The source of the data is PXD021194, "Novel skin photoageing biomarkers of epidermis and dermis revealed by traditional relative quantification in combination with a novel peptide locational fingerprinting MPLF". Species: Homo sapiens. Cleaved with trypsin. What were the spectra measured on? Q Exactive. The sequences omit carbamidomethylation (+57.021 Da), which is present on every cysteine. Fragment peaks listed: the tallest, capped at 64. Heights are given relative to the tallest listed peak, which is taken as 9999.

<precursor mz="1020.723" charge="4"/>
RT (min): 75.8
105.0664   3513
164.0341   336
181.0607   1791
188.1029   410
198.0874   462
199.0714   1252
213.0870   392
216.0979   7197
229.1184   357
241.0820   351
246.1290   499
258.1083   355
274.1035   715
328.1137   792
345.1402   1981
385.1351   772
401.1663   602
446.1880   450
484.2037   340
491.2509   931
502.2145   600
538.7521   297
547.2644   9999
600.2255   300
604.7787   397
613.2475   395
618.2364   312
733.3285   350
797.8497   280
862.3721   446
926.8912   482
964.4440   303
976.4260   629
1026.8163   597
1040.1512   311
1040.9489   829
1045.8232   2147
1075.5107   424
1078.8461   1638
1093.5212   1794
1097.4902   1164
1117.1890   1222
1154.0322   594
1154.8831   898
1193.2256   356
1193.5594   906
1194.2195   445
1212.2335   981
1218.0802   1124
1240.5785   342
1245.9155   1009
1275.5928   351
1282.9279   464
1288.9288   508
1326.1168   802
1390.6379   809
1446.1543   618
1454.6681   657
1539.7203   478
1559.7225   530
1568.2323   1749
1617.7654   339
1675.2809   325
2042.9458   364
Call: SQETGDLDVGGLQETDKIIEVEEEQEDPYLNDRCR
Match probability: 99%
Also possible: n/a
Cleavages seen: 25 of 34; From protein: Fibulin-1 (FBLN1, P23142); Position in protein: 147-181; Protein's organism: Homo sapiens; Precursor neutral mass: 4078.863 Da
Labelled peaks:
- y3, 491.2509
- y3(2+), 246.1290
- y8, 1093.5212
- y8(2+), 547.2644
- y9(2+), 604.7787
- y11(2+), 733.3285
- y12(2+), 797.8497
- y13(2+), 862.3721
- y14(2+), 926.8912
- y15(2+), 976.4260
- y16(2+), 1040.9489
- y17(2+), 1097.4902
- y18(2+), 1154.0322
- y19(2+), 1218.0802
- y20(2+), 1275.5928
- y21(2+), 1326.1168
- y22(2+), 1390.6379
- y23(2+), 1454.6681
- y25(2+), 1539.7203
- y25(3+), 1026.8163
- y26(2+), 1568.2323
- y26(3+), 1045.8232
- y27(2+), 1617.7654
- y27(3+), 1078.8461
- y28(2+), 1675.2809
- y28(3+), 1117.1890
- y29(3+), 1154.8831
- y30(3+), 1193.2256
- y31(3+), 1212.2335
- y32(3+), 1245.9155
- y33(3+), 1288.9288
- b2, 216.0979
- b3, 345.1402
- b4, 446.1880
- b6, 618.2364
- y8-18, 1075.5107
- y8-17(2+), 538.7521
- y23-17(2+), 1446.1543
- y26-17(2+), 1559.7225
- b2-18, 198.0874
- b2-17, 199.0714
- b3-17, 328.1137
- b6-18, 600.2255
- a2, 188.1029
- internal DP, 213.0870
- internal DL, 229.1184
- internal QE, 258.1083
- internal TGD, 274.1035
- internal GDLD, 401.1663
- y30(3+) 13C, 1193.5594